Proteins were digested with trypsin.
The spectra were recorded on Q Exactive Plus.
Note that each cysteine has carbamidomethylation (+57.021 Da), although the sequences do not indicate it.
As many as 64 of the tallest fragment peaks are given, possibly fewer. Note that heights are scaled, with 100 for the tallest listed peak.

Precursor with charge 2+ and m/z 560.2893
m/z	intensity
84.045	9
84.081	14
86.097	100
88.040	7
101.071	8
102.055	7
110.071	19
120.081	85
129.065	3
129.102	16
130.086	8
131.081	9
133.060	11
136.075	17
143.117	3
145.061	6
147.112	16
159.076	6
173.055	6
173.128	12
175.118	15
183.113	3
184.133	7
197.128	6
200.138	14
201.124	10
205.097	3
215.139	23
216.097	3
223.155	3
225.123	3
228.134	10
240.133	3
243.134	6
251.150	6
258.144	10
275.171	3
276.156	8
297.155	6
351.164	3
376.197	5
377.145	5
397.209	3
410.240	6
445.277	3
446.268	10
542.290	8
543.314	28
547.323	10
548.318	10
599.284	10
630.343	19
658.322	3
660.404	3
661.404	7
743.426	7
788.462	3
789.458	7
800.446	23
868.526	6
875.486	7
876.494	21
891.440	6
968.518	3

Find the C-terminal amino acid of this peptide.
K = lysine.

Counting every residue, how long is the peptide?
11 residues long.

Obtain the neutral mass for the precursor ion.
It comes to 1118.564 Da, via (m/z − 1.00728) × 2.

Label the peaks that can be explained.
y1 +K at 147.112, y2 +E at 276.156, y5 +PGI at 543.314, y6 +S at 630.343, y7 +L at 743.426, y8 +G at 800.446, b2 +DG at 173.055, b4 +FG at 377.145, y1-H2O at 129.102, y1-NH3 at 130.086, y2-H2O at 258.144, a1 at 88.040, a2 at 145.061, int(LS-CO) at 173.128, int(LS-H2O) at 183.113, int(LS) at 201.124, int(GF) at 205.097, int(IE-CO) at 215.139, int(IE-H2O) at 225.123, int(IE) at 243.134, int(PGIE) at 397.209, immonium E-H2O at 84.045, immonium K-NH3 at 84.081, immonium L/I at 86.097, immonium E at 102.055, immonium F at 120.081

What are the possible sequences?
DGFGLSPGIEK 0.99

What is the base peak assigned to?
You are looking at immonium L/I at m/z 86.097, which corresponds to the immonium ion of leucine or isoleucine.

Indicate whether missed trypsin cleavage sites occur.
None present.